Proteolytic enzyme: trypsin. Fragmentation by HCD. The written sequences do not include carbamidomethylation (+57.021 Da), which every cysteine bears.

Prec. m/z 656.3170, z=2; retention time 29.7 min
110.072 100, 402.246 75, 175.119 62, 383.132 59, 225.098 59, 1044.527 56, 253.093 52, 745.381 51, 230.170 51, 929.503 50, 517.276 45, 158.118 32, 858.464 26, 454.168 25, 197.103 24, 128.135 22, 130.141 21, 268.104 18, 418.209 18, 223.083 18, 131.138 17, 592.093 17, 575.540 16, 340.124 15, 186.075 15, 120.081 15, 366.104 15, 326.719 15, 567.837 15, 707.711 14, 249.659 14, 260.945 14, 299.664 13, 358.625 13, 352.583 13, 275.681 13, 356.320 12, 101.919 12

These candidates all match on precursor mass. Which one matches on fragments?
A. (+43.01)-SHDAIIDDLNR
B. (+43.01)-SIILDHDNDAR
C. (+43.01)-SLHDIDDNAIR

The answer is A, (+43.01)-SHDAIIDDLNR. Matched b and y ions stand at 10 for A, 1 for B and 1 for C.

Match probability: 99%
What each peak is:
imm(H): 110.072
y1: 175.119
HD-28 internal: 225.098
HD internal: 253.093
b2: 268.104
b3: 383.132
y3: 402.246
b4: 454.168
y4: 517.276
y6: 745.381
y7: 858.464
y8: 929.503
y9: 1044.527